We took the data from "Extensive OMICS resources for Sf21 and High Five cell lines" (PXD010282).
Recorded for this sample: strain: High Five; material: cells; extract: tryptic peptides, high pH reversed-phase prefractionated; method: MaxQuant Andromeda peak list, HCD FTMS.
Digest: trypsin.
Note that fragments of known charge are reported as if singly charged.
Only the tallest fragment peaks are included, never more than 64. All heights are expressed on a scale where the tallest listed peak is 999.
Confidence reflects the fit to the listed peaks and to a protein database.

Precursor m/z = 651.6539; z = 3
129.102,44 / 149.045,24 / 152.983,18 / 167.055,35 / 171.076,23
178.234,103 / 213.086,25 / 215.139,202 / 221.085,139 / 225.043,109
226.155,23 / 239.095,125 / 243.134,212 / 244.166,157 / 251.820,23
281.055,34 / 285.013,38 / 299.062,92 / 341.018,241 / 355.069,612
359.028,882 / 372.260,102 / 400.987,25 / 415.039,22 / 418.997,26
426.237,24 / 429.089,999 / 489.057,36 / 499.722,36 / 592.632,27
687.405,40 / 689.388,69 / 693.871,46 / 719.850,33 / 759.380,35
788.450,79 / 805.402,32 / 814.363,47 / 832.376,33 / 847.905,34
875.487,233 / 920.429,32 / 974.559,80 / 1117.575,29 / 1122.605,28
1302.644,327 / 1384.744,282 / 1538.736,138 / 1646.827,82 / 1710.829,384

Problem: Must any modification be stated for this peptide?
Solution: Yes, modified as follows: oxidation on M9.

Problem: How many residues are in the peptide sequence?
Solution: It contains 18 residues.

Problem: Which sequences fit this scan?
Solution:
  IETATSNDM[Oxidation]VSTESVKPK (prob. 99%)

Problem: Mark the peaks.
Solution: 129.102 is y1-H2O, 215.139 is a2, 226.155 is y2-H2O, 243.134 is b2, 244.166 is y2, 372.260 is y3, 687.405 is y6, 788.450 is y7, 805.402 is y15++, 814.363 is b8-H2O, 832.376 is b8, 875.487 is y8, 920.429 is y17++, 974.559 is y9, 1538.736 is y14, 1646.827 is y16-CH4SO, 1710.829 is y16

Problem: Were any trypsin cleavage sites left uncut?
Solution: No missed cleavages.

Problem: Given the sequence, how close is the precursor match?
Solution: Calc. m/z 651.6542, error -0.5 ppm.